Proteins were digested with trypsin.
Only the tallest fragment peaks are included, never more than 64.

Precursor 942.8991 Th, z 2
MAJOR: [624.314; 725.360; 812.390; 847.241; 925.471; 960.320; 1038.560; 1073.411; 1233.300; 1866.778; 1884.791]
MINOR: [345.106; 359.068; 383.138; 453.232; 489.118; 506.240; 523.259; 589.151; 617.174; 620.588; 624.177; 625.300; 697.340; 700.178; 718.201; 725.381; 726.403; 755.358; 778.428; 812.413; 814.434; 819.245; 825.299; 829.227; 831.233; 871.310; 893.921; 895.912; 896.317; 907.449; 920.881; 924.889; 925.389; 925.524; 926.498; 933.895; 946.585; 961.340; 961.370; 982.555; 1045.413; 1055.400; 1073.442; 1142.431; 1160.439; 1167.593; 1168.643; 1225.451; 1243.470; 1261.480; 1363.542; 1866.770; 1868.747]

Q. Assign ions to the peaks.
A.
mz,ion
523.259,y4
624.314,y5
725.360,y6
812.390,y7
925.471,y8
1038.560,y9
1167.593,y10
359.068,b2
718.201,b5
847.241,b6
960.320,b7
1073.411,b8
1160.439,b9
1261.480,b10
506.240,y4-17
907.449,y8-18
755.358,y13-17^2
700.178,b5-18
829.227,b6-18
1055.400,b8-18
1142.431,b9-18
1243.470,b10-18
819.245,a6
1045.413,a8
893.921,prec-98^2
933.895,prec-18^2
1884.791,prec

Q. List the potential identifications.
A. DY(ph)EETELISTTANYR
Probability: 0.98

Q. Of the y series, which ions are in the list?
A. y4, y5, y6, y7, y8, y9 and y10.

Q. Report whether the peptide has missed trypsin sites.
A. There are none.

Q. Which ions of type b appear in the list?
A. b2, b5, b6, b7, b8, b9 and b10.

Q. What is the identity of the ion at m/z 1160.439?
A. m/z 1160.439 is b9: the first 9 residues (DYEETELIS), charge 1+.